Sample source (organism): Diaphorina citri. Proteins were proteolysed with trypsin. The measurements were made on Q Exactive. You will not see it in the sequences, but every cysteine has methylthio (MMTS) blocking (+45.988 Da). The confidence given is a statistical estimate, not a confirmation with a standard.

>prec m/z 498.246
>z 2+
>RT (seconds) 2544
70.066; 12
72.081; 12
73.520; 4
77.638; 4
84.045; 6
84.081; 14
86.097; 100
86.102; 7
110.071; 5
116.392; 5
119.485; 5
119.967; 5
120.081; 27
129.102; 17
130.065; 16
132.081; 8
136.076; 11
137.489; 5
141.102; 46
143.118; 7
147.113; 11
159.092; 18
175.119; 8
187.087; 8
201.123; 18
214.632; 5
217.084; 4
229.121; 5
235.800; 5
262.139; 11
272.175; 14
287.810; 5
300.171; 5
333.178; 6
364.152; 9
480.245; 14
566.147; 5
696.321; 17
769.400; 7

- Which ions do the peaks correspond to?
  m/z 147.11: y1
m/z 262.14: y2
m/z 333.18: y3
m/z 480.25: y4
m/z 696.32: y6
m/z 300.17: b2
m/z 129.10: y1-H2O
m/z 272.18: a2
m/z 217.08: internal-TD
m/z 364.15: internal-TDF
m/z 84.08: K-NH3 immonium
m/z 86.10: L/I immonium
m/z 120.08: F immonium
m/z 159.09: W immonium

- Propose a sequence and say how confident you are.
  LWTDFADK
How sure: very high